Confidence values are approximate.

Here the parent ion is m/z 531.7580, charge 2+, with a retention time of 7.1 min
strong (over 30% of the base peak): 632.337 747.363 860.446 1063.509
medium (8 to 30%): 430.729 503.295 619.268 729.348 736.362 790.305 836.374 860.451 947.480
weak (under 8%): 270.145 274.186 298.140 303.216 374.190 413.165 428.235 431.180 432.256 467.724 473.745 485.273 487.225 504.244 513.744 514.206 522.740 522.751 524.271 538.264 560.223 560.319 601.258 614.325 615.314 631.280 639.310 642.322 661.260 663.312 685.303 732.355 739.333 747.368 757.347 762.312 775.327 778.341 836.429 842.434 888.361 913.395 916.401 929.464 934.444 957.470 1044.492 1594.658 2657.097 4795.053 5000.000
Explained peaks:
298.14  b3-H2O
303.22  y2
374.19  y6++
413.17  b4-H2O
430.73  y7++
431.18  b4
432.26  y3
503.30  y4
522.75  precursor-H2O++
560.22  b5
614.33  y5-H2O
615.31  y5-NH3
632.34  y5
729.35  y6-H2O
747.36  y6
842.43  y7-H2O
860.45  y7
916.40  b8
929.46  y8-H2O
947.48  y8
Top hit: DSLDEAERK
Conf.: confident, 99%
Competing matches: none
Modified residues: none
Calculated mass: 1061.4989 Da
Precursor error: +2.4 ppm
Backbone bonds with an ion: 8 of 8

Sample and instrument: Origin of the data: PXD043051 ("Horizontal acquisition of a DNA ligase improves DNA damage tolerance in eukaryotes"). organism=Adineta vaga. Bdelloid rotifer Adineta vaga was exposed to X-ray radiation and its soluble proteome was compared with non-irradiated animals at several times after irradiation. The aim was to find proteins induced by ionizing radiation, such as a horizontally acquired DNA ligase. Sample conditions: material: whole animal soluble protein extract. Protein cleavage by trypsin. Spectra from timsTOF Pro.